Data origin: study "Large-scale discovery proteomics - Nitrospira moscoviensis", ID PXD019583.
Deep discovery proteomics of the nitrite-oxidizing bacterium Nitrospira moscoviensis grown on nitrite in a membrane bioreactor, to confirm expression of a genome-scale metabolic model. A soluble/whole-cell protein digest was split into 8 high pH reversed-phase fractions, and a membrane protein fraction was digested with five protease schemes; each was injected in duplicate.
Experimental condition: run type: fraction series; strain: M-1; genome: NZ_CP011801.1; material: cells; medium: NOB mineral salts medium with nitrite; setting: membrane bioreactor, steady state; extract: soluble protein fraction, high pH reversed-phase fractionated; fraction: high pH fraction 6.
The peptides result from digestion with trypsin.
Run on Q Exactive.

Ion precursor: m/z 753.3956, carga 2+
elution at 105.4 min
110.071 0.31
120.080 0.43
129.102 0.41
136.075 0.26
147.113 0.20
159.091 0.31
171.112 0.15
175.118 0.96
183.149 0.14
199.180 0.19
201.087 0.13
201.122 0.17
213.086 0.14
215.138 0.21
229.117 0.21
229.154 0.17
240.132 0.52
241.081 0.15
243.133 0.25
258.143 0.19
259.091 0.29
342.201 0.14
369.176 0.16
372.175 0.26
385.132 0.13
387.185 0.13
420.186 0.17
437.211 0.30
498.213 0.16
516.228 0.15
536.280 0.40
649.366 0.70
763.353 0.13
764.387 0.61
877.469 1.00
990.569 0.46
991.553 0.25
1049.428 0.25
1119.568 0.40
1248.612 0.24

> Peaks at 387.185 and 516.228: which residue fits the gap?
The difference is 129.043, which corresponds to glutamate (E), residue mass 129.043.

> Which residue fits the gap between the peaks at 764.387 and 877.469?
For a gap of 113.082, the match is leucine or isoleucine (L/I), with residue mass 113.084.

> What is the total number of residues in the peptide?
The peptide is 13 residues long.

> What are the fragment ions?
m/z 175.12: y(1)
m/z 437.21: y(3)
m/z 536.28: y(4)
m/z 649.37: y(5)
m/z 764.39: y(6)
m/z 877.47: y(7)
m/z 990.57: y(8)
m/z 258.14: b(3)
m/z 387.19: b(4)
m/z 516.23: b(5)
m/z 420.19: y(3)-17
m/z 240.13: b(3)-18
m/z 369.18: b(4)-18
m/z 498.21: b(5)-18
m/z 201.12: internal-SI
m/z 215.14: internal-IE-28
m/z 229.12: internal-ID
m/z 241.08: internal-EE-18
m/z 243.13: internal-IE
m/z 259.09: internal-EE
m/z 342.20: internal-IID
m/z 372.18: internal-IEE
m/z 120.08: immonium F

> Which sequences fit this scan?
{"GSIEEIIDIVFDR": "98%"}

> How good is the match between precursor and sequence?
The calculated m/z equals 753.3959; accordingly, the error equals -0.4 ppm.